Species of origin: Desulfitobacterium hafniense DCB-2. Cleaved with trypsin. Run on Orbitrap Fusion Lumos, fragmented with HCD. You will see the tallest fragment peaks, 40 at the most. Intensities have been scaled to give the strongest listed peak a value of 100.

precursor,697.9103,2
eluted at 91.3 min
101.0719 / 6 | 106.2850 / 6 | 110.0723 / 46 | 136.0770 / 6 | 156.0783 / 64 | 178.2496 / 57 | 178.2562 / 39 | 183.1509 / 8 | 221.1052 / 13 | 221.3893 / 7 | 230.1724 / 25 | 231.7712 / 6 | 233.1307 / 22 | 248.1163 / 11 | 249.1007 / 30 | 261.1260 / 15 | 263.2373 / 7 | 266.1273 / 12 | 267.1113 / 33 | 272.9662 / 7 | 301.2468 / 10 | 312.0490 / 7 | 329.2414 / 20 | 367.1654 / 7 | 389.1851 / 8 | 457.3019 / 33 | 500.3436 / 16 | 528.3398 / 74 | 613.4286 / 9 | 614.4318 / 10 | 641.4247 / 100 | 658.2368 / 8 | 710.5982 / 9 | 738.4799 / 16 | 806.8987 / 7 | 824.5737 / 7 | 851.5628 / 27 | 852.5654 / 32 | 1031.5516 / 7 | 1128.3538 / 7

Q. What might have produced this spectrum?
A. (+229.16)-VQALPLPYQH [almost certain]

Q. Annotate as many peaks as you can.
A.
101.0719: immonium Q
110.0723: immonium H
136.0770: immonium Y
156.0783: y1
230.1724: whole tag
233.1307: PY-CO internal
261.1260: PY internal
266.1273: y2-H2O
267.1113: y2-NH3
301.2468: a1
329.2414: b1
389.1851: PYQ internal
457.3019: b2
500.3436: a3
528.3398: b3
613.4286: a4
641.4247: b4
738.4799: b5
851.5628: b6

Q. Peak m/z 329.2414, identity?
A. The ion b1 accounts for m/z 329.2414: the first residue (V), charge 1+.